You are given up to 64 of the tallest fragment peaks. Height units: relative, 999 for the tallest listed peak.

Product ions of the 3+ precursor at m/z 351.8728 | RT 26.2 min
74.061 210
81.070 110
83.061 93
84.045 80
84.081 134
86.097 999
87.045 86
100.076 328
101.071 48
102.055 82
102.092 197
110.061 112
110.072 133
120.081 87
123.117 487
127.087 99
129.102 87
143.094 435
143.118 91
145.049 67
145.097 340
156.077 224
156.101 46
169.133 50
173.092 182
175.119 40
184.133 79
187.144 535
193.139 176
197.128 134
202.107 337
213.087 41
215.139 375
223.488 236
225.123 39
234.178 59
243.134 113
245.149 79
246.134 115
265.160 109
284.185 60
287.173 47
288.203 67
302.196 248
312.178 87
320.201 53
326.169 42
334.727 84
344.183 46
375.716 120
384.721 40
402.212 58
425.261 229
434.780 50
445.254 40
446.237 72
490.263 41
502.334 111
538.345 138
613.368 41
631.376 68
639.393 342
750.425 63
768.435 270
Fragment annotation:
y1: 156.08
y2: 312.18
y3: 425.26
y4: 538.35
y5: 639.39
y5^2+: 320.20
y6: 768.44
y6^2+: 384.72
b2: 173.09
y6-H2O: 750.43
y6-H2O^2+: 375.72
a2: 145.10
TLE-H2O internal: 326.17
TLE internal: 344.18
imm(T): 74.06
imm(E-H2O): 84.05
imm(L/I): 86.10
imm(E): 102.06
imm(H): 110.07
Assignment: ATLETILRH
Certainty: secure
Precursor error: -1.2 ppm; Source protein: Zinc finger and BTB domain-containing protein 40 (ZBTB40, Q9NUA8); Residues: 573-581; Species: Homo sapiens; Order not fixed by the main ion series: A1-T2

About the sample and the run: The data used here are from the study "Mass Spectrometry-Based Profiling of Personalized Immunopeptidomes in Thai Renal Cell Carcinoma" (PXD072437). This sample is of Homo sapiens origin. Experimental condition: material: kidney tumour tissue; clinical group: renal cell carcinoma; extract: HLA class I immunopeptides (W6/32 immunoprecipitation); fraction: 3. Digestion protocol: none (no protease). Acquisition instrument: Q Exactive HF.